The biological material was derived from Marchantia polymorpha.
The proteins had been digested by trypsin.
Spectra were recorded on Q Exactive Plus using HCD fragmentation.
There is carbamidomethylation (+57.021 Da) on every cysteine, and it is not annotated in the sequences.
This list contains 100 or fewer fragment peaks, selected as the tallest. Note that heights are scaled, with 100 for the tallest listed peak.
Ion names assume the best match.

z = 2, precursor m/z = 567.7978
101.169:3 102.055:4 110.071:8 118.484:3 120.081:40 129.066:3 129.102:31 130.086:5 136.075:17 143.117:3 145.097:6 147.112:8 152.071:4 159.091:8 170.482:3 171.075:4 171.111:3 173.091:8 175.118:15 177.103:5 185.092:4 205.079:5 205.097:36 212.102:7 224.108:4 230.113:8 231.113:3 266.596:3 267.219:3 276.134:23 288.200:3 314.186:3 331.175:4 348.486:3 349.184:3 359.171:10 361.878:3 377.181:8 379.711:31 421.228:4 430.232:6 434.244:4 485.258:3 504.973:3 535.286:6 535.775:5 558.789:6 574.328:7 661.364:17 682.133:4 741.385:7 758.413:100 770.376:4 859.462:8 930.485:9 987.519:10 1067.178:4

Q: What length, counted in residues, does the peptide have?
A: It has 11 residues.

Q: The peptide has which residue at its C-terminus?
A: That is arginine (R).

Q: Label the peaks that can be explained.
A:
- imm F, 120.081
- internal-GA, 129.066
- internal-AT-CO, 145.097
- internal-AT, 173.091
- y1, 175.118
- a2, 177.103
- internal-PS, 185.092
- b2, 205.097
- internal-QT-H2O, 212.102
- internal-QT, 230.113
- b3, 276.134
- y2, 288.200
- a4, 349.184
- b4-H2O, 359.171
- b4, 377.181
- y7++, 379.711
- y8-H2O++, 421.228
- y8++, 430.232
- y10-H2O++, 485.258
- prec-H2O++, 558.789
- y5, 574.328
- y6, 661.364
- y7-NH3, 741.385
- y7, 758.413
- y8, 859.462
- y10, 987.519

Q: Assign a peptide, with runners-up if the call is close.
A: FGATPSGQTIR
Confidence: 99%
Runners-up: none found